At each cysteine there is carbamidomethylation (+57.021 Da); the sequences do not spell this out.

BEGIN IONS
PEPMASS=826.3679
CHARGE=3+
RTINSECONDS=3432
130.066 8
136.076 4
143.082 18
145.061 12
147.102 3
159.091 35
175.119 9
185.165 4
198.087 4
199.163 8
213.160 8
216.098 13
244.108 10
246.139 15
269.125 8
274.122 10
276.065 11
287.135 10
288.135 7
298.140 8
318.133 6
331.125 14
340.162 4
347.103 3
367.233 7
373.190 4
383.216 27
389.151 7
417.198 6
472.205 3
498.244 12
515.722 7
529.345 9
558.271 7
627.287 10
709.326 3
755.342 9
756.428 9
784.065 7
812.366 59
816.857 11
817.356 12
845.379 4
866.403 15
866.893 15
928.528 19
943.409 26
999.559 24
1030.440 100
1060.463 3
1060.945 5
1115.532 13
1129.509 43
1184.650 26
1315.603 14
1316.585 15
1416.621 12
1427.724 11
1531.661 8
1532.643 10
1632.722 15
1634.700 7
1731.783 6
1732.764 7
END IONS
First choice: AASGADCIVTDTWVSMGQEDHAR [firm, 99%]
Bonds covered: 17 of 22; Species: Brucella abortus; Measured neutral mass: 2476.082 Da; Residues the ladder does not order: S3-G4, D6-I8, H21-A22
Fragment ions:
175.12: y1
383.22: y3
498.24: y4
627.29: y5
755.34: y6
812.37: y7
943.41: y8
472.21: y8^2
1030.44: y9
515.72: y9^2
1129.51: y10
1315.60: y11
1416.62: y12
1531.66: y13
1632.72: y14
816.86: y14^2
1731.78: y15
866.40: y15^2
1060.46: y18^2
143.08: b2
287.14: b4
845.38: b9
269.13: b4-18
340.16: b5-18
145.06: int SG
185.17: int IV-28
198.09: int ASG-18
213.16: int IV
216.10: int ASG
274.12: int CI
276.07: int DC
288.14: int TW
331.13: int SGAD
347.10: int ADC
373.19: int CIV
389.15: int DCI
417.20: int VTDT
159.09: immonium W
817.36: y14^2+i

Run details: The sample was prepared from Brucella abortus. The sample: strain: 104-M; material: cells. Proteolysis: trypsin. Which instrument? Q Exactive.